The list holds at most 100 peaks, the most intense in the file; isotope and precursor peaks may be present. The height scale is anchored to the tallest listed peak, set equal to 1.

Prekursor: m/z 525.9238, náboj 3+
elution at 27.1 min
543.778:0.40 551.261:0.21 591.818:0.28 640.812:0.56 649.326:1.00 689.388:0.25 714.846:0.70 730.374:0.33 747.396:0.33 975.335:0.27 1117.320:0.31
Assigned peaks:
747.396,y7
591.818,y11²⁺
649.326,y12²⁺ +D
714.846,y13²⁺ +M
730.374,y7-NH3
640.812,y12-NH3²⁺
Hits: {"FMDLANHQASLNSK": "90%"}
PTMs: none
Monoisotopic mass: 1574.7511 Da
Mass error: -1.0 ppm
Backbone bonds with an ion: 4 of 13
Observed mass: 1574.750 Da

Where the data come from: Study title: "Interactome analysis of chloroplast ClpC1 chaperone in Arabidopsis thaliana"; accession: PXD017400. The sample derives from Arabidopsis thaliana. Protease for the digest: trypsin. For these measurements the instrument was Q Exactive.